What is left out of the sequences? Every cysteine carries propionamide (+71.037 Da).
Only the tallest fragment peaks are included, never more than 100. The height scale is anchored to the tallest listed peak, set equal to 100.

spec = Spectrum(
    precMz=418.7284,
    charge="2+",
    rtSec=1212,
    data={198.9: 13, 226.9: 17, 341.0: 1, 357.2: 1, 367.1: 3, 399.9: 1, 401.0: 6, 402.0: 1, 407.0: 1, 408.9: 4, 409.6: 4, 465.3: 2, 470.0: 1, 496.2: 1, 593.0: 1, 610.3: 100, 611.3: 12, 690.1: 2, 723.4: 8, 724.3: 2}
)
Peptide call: LINEGYK
Assignment confidence: very strong, 99%
Alternatives: -
Calculated mass: 835.4440 Da
Precursor mass error: -2.1 ppm
Backbone bonds with an ion: 3 of 6
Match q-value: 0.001
Taxon: Desulfovibrio falkowii
Order not shown by the fragments: N3-E4, G5-K7
Peak annotations: y3+ 367.1, y5+ 610.3, y6+ 723.4, b2+ 226.9, a2+ 198.9, precursor-H2O++ 409.6, y5+ isotope 611.3, y6+ isotope 724.3

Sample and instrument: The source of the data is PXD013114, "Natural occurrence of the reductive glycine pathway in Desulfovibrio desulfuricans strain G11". Taxonomy: Desulfovibrio falkowii. Cell pellets sonicated; 10 µg protein on C18 Empore stage-tip, DTT reduction, alkylation, on-tip trypsin digestion; nanoLC (Magic C18AQ) with LTQ-Orbitrap XL, label-free. Recorded for this sample: strain: G11 (DSM 7057); material: cells; medium: heterotrophic (acetate/H2/CO2/sulphate); time: late exponential phase. The peptides come from proteins digested with trypsin. Fragmentation technique: CID. Low-resolution MS/MS; allow 0.5 m/z on fragment masses.